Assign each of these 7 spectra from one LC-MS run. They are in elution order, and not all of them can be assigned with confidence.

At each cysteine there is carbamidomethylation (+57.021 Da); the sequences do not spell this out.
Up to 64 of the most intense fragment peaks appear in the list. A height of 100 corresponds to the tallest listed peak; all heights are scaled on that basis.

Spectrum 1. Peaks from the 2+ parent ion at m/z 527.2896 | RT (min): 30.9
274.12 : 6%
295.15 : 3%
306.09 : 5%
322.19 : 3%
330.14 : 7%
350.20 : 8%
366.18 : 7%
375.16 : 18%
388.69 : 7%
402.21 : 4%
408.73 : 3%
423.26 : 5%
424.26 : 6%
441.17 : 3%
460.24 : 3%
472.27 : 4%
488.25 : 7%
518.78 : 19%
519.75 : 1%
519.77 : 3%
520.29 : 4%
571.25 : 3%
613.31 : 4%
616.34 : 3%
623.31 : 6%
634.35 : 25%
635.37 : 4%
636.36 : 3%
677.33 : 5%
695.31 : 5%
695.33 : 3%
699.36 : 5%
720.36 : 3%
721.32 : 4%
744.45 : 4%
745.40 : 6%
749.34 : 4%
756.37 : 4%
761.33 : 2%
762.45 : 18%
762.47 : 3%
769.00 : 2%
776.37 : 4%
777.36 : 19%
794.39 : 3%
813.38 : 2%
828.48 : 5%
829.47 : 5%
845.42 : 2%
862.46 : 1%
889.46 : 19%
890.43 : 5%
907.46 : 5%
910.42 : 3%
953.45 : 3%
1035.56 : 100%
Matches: no confident match

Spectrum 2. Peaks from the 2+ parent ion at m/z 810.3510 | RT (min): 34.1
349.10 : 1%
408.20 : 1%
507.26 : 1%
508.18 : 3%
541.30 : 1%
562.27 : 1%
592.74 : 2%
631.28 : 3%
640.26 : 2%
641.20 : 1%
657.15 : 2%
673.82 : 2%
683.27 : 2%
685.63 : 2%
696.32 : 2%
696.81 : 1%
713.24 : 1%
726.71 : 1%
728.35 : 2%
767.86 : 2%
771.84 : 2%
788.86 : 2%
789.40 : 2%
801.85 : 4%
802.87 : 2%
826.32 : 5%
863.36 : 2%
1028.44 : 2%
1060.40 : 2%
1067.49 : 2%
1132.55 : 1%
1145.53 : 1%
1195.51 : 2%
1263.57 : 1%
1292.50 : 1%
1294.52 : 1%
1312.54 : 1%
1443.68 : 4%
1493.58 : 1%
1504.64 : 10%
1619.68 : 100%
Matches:
- DGGEGHCLAYYSYK [0.90]
Modifications: only the fixed ones
Theoretical neutral mass: 1618.6722 Da
Mass error: +9.4 ppm
Intensity explained: 68%
Cleavages seen: 6 of 13
Order taken from the database: G2-E4, G5-H6, A9-Y10, Y11-K14
Peak labels: 631.28: y10^2, 713.24: b7, 826.32: b8, 1060.40: b10, 1067.49: y8, 1292.50: b12-18, 1504.64: y13, 1619.68: parent

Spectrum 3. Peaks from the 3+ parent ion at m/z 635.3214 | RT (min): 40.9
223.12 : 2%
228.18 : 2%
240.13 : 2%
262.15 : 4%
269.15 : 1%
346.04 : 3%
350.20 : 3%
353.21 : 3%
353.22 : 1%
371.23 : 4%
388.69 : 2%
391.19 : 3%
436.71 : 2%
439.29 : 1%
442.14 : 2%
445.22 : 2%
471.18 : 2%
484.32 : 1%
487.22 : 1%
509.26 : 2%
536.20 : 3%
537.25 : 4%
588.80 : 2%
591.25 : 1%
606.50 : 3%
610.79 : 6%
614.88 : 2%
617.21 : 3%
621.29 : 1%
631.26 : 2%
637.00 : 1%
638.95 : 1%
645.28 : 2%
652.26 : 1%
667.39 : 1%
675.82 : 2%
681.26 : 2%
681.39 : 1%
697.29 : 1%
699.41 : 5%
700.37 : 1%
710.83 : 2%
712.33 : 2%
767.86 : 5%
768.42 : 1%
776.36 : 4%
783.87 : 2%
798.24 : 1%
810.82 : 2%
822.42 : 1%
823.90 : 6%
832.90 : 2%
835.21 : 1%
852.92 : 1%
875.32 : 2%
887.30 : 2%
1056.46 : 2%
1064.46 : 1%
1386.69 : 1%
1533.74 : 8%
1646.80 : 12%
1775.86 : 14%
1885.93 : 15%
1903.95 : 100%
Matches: no confident match

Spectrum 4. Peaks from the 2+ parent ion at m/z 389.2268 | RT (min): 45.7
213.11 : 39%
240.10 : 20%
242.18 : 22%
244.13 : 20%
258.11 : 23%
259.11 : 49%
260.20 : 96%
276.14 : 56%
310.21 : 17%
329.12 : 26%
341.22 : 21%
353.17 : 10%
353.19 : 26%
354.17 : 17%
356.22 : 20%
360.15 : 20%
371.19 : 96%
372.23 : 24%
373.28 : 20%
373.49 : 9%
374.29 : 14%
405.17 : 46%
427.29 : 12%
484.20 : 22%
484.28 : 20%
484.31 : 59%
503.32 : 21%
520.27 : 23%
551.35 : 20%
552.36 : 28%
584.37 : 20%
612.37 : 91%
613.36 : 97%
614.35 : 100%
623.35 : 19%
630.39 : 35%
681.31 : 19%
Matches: unassigned

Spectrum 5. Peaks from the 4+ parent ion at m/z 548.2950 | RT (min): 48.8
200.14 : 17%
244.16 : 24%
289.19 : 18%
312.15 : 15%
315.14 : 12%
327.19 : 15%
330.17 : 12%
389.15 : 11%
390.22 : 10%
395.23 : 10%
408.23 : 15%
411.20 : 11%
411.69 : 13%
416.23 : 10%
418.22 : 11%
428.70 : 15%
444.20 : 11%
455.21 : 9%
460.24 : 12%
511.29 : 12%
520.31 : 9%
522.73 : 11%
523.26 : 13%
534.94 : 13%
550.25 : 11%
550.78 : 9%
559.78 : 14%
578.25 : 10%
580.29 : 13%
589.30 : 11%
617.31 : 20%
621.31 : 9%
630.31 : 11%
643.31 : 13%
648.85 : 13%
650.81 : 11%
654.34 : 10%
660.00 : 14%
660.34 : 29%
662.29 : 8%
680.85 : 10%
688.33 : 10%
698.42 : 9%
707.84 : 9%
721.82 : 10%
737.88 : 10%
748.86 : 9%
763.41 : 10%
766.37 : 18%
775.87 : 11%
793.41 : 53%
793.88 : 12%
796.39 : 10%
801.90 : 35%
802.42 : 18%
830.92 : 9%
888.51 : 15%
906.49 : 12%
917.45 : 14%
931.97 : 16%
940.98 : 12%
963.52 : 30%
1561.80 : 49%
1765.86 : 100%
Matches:
- LVVLYAGNKDAQHSYIEAAK [0.90]
Modifications: none
Theoretical neutral mass: 2189.1481 Da
Mass error: +1.3 ppm
Intensity explained: 28%
Cleavages seen: 8 of 19
Protein match: Molecular chaperone HtpG (SAMN05444388_103243, A0A1M5KWR6)
Organism: Flavobacterium johnsoniae
Order taken from the database: L1-V2, V3-L4, K9-I16, A18-K20
Peak labels: 200.14: y2-18, 289.19: y3, 418.22: y4, 534.94: y15^3, 550.78: y10-17^2, 589.30: y16^3, 660.00: y18^3, 680.85: y12^2, 698.42: b7-18, 737.88: y13^2, 763.41: y7-18, 766.37: y14^2, 801.90: y15^2, 1765.86: y16
Another precursor seems to contribute: MGLGSEIYPK [z=2] - 244.16: y2, 688.33: b7, 793.41: y7, 906.49: y8, 963.52: y9

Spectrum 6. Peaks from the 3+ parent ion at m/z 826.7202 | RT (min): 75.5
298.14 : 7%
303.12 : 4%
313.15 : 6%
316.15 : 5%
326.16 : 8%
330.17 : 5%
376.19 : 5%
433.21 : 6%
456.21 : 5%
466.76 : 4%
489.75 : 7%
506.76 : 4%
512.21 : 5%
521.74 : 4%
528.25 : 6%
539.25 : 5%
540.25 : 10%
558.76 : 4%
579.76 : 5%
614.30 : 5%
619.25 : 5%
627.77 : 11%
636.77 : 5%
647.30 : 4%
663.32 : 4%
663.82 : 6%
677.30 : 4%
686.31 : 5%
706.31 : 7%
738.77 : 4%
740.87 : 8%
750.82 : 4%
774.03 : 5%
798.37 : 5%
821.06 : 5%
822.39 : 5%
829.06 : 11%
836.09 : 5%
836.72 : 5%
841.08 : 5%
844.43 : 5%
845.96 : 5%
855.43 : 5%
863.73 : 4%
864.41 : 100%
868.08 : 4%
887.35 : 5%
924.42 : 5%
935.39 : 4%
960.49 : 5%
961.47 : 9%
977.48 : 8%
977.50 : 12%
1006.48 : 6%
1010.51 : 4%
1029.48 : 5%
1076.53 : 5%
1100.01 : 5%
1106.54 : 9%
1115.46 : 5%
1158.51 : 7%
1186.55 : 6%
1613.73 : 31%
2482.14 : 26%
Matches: no reliable match
Part of the spectrum fits: EYKENMGFWSVELPEVDYNK [z=3] - 539.25: y4, 864.41: y7, 977.50: y8, 1106.54: y9, 1613.73: b13

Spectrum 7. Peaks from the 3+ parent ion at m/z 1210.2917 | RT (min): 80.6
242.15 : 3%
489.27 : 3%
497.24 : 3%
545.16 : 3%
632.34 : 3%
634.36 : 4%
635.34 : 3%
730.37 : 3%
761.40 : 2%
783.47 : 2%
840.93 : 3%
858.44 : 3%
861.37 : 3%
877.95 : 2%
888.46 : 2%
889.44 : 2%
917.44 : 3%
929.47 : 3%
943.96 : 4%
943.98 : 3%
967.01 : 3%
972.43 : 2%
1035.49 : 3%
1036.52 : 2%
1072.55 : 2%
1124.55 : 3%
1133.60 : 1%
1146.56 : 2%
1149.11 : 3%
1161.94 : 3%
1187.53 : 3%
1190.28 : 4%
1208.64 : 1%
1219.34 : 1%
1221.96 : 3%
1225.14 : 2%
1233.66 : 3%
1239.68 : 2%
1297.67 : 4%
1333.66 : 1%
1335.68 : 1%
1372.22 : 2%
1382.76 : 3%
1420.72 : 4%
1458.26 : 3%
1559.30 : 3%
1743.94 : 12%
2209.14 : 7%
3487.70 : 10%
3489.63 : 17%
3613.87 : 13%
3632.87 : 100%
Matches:
- LQGTNAEIAKELIDNSGMPILSAVQFQEAADQVK [0.90]
Modifications: none
Theoretical neutral mass: 3627.8454 Da
Mass error: +2.2 ppm
Intensity explained: 21%
Cleavages seen: 11 of 33
Protein match: Succinate--CoA ligase [ADP-forming] subunit beta (sucC, A5FHX8)
Organism: Flavobacterium johnsoniae
Order taken from the database: L1-Q2, G3-E7, I8-I13, D14-G17, P19-L21, A23-V24, Q27-A30, D31-K34
Peak labels: 242.15: b2, 489.27: y4, 497.24: b5-17, 840.93: b16-17^2, 877.95: b17^2, 888.46: y8, 929.47: y17-17^2, 1124.55: y21^2, 1146.56: y10-17, 1225.14: b24-17^2, 1233.66: b24^2, 1297.67: b25^2, 1333.66: y12, 1420.72: y13, 1458.26: y27^2, 1743.94: y16, 2209.14: b21

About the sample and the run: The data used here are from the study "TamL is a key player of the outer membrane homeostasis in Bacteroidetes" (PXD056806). Species of origin: Flavobacterium johnsoniae. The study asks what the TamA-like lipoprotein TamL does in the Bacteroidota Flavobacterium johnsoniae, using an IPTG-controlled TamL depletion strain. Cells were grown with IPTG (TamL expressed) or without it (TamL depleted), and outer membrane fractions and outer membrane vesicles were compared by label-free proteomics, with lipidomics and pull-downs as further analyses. Experimental condition: medium: CYE medium. The proteins were cleaved with trypsin. The peptides were measured on timsTOF Pro.